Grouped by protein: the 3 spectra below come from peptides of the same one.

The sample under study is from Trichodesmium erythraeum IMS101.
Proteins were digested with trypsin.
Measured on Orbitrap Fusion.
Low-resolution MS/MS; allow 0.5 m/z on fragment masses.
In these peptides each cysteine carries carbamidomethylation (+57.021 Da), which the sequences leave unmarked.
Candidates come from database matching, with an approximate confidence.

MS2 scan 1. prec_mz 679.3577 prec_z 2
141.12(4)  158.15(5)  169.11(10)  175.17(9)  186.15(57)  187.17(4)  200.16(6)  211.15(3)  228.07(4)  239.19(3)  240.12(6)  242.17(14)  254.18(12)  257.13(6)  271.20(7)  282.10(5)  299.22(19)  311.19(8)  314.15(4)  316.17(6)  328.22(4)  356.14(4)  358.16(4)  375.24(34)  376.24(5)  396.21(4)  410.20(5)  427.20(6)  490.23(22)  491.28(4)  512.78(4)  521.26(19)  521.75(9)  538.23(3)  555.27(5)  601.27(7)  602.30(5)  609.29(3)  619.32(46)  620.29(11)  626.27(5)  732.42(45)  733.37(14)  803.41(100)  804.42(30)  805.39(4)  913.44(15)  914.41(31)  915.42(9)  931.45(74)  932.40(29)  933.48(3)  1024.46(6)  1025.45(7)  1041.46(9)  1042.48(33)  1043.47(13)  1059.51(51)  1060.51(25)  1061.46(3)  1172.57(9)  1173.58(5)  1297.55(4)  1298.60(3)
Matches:
1. ANIQQAIEDSLR	very strong, 99%
Annotated peaks: 175.17 y1 | 375.24 y3 | 490.23 y4 | 619.32 y5 | 732.42 y6 | 803.41 y7 | 931.45 y8 | 1059.51 y9 | 1172.57 y10 | 186.15 b2 | 299.22 b3 | 427.20 b4 | 555.27 b5 | 626.27 b6 | 358.16 y3-17 | 601.27 y5-18 | 913.44 y8-18 | 914.41 y8-17 | 1041.46 y9-18 | 521.26 y9-18^2 | 169.11 b2-17 | 282.10 b3-17 | 410.20 b4-17 | 538.23 b5-17 | 609.29 b6-17 | 1042.48 y9-17 or a10 | 376.24 y3+i | 491.28 y4+i | 620.29 y5+i | 733.37 y6+i | 804.42 y7+i | 915.42 y8-17+i | 932.40 y8+i | 1060.51 y9+i | 1173.58 y10+i

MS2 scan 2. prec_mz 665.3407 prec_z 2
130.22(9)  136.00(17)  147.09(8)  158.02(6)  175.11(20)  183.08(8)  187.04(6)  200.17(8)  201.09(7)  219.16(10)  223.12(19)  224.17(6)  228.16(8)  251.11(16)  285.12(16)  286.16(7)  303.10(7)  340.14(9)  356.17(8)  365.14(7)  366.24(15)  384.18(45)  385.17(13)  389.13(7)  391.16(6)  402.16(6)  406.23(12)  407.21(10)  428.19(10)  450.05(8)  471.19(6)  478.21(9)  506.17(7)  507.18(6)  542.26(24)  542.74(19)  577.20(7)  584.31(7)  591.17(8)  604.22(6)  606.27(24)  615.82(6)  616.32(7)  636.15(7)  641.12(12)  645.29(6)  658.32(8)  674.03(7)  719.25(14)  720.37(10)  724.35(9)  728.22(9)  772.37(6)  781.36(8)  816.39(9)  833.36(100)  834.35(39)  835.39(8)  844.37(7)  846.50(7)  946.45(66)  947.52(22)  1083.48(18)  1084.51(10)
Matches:
1. VFHINIAEACR	very strong, 99%
Annotated peaks: 175.11 y1 | 406.23 y3 | 606.27 y5 | 719.25 y6 | 833.36 y7 | 946.45 y8 | 1083.48 y9 | 542.26 y9^2 | 615.82 y10^2 | 384.18 b3 | 724.35 b6 | 158.02 y1-17 | 389.13 y3-17 | 816.39 y7-17 | 366.24 b3-18 | 219.16 a2 | 356.17 a3 | 385.17 b3+i | 834.35 y7+i | 947.52 y8+i | 1084.51 y9+i

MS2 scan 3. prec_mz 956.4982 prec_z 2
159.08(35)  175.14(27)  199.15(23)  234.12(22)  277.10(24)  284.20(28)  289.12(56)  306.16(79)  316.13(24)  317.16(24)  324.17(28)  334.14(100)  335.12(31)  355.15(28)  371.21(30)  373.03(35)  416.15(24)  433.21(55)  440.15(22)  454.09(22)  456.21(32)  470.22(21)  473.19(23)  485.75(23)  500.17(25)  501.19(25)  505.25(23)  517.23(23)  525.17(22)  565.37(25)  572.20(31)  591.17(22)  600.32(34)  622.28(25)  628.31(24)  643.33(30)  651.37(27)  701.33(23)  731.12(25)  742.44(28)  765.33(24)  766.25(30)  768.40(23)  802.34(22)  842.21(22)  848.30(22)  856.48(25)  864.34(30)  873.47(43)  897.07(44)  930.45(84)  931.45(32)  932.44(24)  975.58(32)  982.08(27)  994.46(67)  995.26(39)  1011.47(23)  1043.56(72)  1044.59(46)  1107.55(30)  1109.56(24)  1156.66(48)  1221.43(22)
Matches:
1. WFVASTIIGATTM(ox)EQLK	very strong, 99%
Annotated peaks: 517.23 y4 | 765.33 y6 | 994.46 y9 | 1107.55 y10 | 334.14 b2 | 433.21 b3 | 591.17 b5 | 975.58 b9 | 371.21 y3-17 | 500.17 y4-17 | 316.13 b2-18 | 306.16 a2 | 995.26 y9+i

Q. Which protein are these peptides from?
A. Protein tas (Tery_2669, Q111G2).

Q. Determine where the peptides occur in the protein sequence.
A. ANIQQAIEDSLR (107-118), VFHINIAEACR (213-223), WFVASTIIGATTMEQLK (299-315).

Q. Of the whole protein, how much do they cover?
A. 12%, that is 40 of 345 residues.